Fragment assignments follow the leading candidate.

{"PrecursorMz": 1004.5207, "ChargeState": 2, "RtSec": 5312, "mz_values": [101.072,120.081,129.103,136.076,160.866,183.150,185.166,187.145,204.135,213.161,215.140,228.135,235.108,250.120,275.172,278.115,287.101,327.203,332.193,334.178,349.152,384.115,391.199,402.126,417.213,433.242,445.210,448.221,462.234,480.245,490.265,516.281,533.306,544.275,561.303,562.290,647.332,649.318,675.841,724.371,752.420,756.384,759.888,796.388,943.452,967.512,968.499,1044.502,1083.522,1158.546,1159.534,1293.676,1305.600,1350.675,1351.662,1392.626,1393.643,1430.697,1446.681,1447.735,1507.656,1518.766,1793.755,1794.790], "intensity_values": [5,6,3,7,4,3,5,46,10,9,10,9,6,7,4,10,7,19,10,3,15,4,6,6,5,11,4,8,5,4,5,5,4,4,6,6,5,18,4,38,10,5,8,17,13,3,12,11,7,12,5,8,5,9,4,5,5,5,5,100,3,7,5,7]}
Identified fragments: 752.420 -> y6+, 968.499 -> y8+ +TD, 1083.522 -> y9+ +D, 647.332 -> y11++ +PL, 1350.675 -> y12+ +G, 675.841 -> y12++, 1447.735 -> y13+ +P, 724.371 -> y13++, 1518.766 -> y14+ +A, 759.888 -> y14++, 213.161 -> b2+ +VL, 327.203 -> b3+ +N, 490.265 -> b4+ +Y, 561.303 -> b5+ +A, 1430.697 -> y13-NH3+, 544.275 -> b5-NH3+, 185.166 -> a2+, 533.306 -> a5+, 228.135 -> internal LN, 235.108 -> internal YA, 250.120 -> internal NY-CO, 278.115 -> internal NY, 349.152 -> internal NYA, 391.199 -> internal LNY, 462.234 -> internal LNYA, 480.245 -> internal PGPLD, 101.072 -> Imm-Q, 136.076 -> Imm-Y
Candidate: VLNYAPGPLDTDMQQLAR(+6) (firm)
Modified residues: a heavy SILAC label on R18
Molecular formula: C81[13C]6H140N24O28S
Monoisotopic mass: 2007.0191 Da
Error: +3.9 ppm
Order taken from the database: V1-L2, P8-L9, T11-D12, M13-R18

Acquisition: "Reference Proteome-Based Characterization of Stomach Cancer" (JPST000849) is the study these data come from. Sample organism: Homo sapiens. The digestion used trypsin. Instrument: Q Exactive; fragmentation: HCD.